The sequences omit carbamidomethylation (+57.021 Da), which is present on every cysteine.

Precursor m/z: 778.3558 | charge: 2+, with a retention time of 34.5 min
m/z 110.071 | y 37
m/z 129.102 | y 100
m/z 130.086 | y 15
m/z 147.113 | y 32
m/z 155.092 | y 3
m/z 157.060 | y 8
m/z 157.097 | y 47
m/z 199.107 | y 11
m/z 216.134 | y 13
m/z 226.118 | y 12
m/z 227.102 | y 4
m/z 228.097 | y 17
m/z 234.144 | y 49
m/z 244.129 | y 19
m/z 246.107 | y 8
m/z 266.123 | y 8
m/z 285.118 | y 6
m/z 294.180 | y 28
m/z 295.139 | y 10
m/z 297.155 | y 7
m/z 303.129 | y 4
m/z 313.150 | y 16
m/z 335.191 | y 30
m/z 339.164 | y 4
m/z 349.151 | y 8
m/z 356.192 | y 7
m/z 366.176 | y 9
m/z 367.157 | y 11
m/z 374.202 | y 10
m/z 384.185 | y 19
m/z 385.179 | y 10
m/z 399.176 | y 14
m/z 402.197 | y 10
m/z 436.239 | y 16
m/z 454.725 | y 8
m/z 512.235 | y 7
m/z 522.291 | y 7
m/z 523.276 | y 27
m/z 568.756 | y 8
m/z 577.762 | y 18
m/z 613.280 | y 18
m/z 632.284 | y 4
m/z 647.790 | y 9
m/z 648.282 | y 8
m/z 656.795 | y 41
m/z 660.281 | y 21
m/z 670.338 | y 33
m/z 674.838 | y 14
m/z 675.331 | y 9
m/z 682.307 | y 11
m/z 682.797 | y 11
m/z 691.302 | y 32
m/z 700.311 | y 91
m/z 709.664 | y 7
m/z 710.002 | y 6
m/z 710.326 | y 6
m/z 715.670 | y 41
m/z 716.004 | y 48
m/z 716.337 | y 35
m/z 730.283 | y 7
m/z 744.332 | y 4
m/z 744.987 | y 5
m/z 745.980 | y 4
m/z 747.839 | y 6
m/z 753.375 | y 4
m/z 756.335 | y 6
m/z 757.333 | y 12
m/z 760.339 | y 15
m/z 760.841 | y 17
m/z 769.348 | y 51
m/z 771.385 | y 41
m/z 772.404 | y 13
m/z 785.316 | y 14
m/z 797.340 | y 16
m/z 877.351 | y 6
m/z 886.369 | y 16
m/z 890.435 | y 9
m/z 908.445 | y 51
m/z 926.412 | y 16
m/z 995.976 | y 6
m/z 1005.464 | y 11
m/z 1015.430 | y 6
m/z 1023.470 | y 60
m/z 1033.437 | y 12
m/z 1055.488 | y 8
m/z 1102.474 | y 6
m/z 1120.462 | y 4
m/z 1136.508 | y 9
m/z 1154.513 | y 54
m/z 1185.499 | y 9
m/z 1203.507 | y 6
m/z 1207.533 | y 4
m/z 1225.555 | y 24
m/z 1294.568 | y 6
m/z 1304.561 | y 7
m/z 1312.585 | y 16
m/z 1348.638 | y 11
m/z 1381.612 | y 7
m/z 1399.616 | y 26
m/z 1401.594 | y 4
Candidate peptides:
1. GVSSAMDHTFSTTSK, confident, 99%
Modifications: none
Monoisotopic mass: 1554.6984 Da
From protein: Reticulon-1 (RTN1, Q16799)
Species: Homo sapiens
Precursor neutral mass: 1554.697 Da
Peaks accounted for: 129.102 [a_2]; 700.311 [y_13²⁺]; 1023.470 [y_9]; 1154.513 [y_10]; 769.348 [precursor-H2O²⁺]; 908.445 [y_8]; 234.144 [y_2]; 157.097 [b_2]; 656.795 [y_12²⁺]; 771.385 [y_7]; 110.071 [imm(H)]; 670.338 [y_6]; 691.302 [y_13-H2O²⁺]; 147.113 [y_1]; 335.191 [y_3]; 523.276 [y_5]; 1399.616 [y_13]; 1225.555 [y_11]; 244.129 [b_3]; 384.185 [b_5-H2O]; 613.280 [y_11²⁺]; 577.762 [y_10²⁺]; 228.097 [internal SSA-H2O]; 886.369 [b_9]; 313.150 [b_4-H2O]; 436.239 [y_4]; 1312.585 [y_12]; 130.086 [y_1-NH3]; 785.316 [b_8]; 216.134 [a_3]; 757.333 [a_8]; 226.118 [b_3-H2O]; 1033.437 [b_10]; 1005.464 [y_9-H2O]; 374.202 [a_5]; 402.197 [b_5]; 647.790 [y_12-H2O²⁺]; 890.435 [y_8-H2O]; 1136.508 [y_10-H2O]; 246.107 [internal SSA]; 454.725 [y_8²⁺]; 648.282 [y_12-NH3²⁺]; 568.756 [y_10-H2O²⁺]; 1304.561 [b_13-H2O]; 1381.612 [y_13-H2O]; 512.235 [y_9²⁺]; 1015.430 [b_10-H2O]; 1294.568 [y_12-H2O]; 1203.507 [b_12-H2O]; 753.375 [y_7-H2O]; 1120.462 [b_11]; 1207.533 [y_11-H2O]

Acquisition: Organism of origin: Homo sapiens. Spectra were acquired by HCD fragmentation.